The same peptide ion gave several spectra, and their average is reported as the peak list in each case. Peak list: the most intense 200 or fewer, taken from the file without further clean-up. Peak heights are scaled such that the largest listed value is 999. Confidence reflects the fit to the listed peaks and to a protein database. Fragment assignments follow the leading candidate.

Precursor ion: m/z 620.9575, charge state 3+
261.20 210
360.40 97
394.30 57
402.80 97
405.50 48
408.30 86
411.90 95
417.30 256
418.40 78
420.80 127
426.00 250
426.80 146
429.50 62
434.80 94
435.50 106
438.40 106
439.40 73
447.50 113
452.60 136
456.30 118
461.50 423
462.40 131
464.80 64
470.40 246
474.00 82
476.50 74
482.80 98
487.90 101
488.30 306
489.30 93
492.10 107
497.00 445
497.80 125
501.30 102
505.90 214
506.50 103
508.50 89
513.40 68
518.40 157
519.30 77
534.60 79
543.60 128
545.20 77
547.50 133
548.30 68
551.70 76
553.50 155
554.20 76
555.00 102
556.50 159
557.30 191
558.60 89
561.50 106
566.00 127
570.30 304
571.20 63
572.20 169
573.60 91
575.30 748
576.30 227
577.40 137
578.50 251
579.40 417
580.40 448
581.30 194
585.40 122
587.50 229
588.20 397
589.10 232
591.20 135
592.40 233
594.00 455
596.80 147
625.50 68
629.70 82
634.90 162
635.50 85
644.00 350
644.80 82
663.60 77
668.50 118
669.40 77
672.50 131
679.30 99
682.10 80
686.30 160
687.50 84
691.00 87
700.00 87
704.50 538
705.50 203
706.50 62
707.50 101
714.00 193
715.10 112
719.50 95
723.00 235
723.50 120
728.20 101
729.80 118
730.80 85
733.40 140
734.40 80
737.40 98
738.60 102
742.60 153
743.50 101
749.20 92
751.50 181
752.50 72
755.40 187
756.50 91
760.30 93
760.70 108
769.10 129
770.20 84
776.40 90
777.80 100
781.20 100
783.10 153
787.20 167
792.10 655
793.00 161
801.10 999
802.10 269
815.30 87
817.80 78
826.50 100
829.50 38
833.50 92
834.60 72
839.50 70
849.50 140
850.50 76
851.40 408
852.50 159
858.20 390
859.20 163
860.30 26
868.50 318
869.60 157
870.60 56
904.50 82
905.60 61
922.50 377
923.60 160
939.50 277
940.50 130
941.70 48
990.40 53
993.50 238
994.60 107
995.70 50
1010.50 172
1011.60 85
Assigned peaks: 261.20 -> y2 +NK | 417.30 -> y4 +GV | 518.40 -> y5 +T | 575.30 -> y6 +G | 704.50 -> y7 +E | 851.40 -> y8 +M[+15.9949] | 922.50 -> y9 +A | 993.50 -> y10 +A | 755.40 -> b7 | 868.50 -> b8 +I | 939.50 -> b9 +A | 470.40 -> b9(2+) | 1010.50 -> b10 +A | 505.90 -> b10(2+) | 579.40 -> b11(2+) +M[+15.9949] | 644.00 -> b12(2+) +E | 672.50 -> b13(2+) +G | 723.00 -> b14(2+) +T | 751.50 -> b15(2+) +G | 801.10 -> b16(2+) +V | 858.20 -> b17(2+) +N | 737.40 -> b7-H2O | 570.30 -> b11-H2O(2+) | 792.10 -> b16-H2O(2+) | 461.50 -> b9-H2O(2+) or y9(2+) | 497.00 -> b10-H2O(2+) or y10(2+) | 418.40 -> y4 13C | 576.30 -> y6 13C | 705.50 -> y7 13C | 756.50 -> b7 13C | 852.50 -> y8 13C | 869.60 -> b8 13C | 923.60 -> y9 13C | 940.50 -> b9 13C | 994.60 -> y10 13C | 1011.60 -> b10 13C
Proposed sequence: SYRGM[+15.9949]GSIAAM[+15.9949]EGTGVNK (firm, 99%)
Chemical formula: C75H125N23O28S2 | Theoretical neutral mass: 1859.8506 Da | Cleavages seen: 11 of 17 | Residues the ladder does not order: S1-S7

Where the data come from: Source species: Schizosaccharomyces pombe. MS2 fragmentation method: CID. Fragment masses are of low resolution, good to about 0.5 m/z.